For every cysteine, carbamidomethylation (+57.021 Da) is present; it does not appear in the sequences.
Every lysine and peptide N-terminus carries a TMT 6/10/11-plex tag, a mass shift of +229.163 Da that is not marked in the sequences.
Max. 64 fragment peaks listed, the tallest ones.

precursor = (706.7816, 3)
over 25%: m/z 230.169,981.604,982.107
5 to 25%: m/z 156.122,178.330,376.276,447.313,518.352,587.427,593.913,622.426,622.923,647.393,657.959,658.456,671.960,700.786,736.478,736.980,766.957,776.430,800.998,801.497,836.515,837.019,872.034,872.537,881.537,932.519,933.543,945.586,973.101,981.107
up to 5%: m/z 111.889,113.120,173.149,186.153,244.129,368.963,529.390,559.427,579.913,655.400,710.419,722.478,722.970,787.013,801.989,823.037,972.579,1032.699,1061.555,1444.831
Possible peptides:
1. KIKEGVEEAAK	0.99
PTMs: only the fixed ones | Elemental formula: C84[13C]16H172N18[15N]4O26 | Theoretical neutral mass: 2117.3231 Da | Bonds covered: 9 of 10 | Protein: Mitochondrial import inner membrane translocase subunit TIM44 (TIMM44, O43615) | Protein's organism: Homo sapiens | Measured neutral mass: 2117.323 Da | Residues the ladder does not order: I2-K3
Peak annotations: 376.276: y1; 447.313: y2; 518.352: y3; 647.393: y4; 776.430: y5; 932.519: y7; 1061.555: y8; 587.427: b1; 529.390: b3^2+; 593.913: b4^2+; 622.426: b5^2+; 671.960: b6^2+; 736.478: b7^2+; 800.998: b8^2+; 836.515: b9^2+; 872.034: b10^2+; 559.427: a1; 700.786: prec-H2O^3+; 230.169: cleaved tag; 622.923: b5^2+ iso1; 736.980: b7^2+ iso1; 801.497: b8^2+ iso1; 837.019: b9^2+ iso1; 872.537: b10^2+ iso1

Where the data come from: The sample was obtained from Homo sapiens. Conditions of this sample: material: cultured cells. The protease here was trypsin. MS/MS on Orbitrap Fusion Lumos, fragmentation by HCD.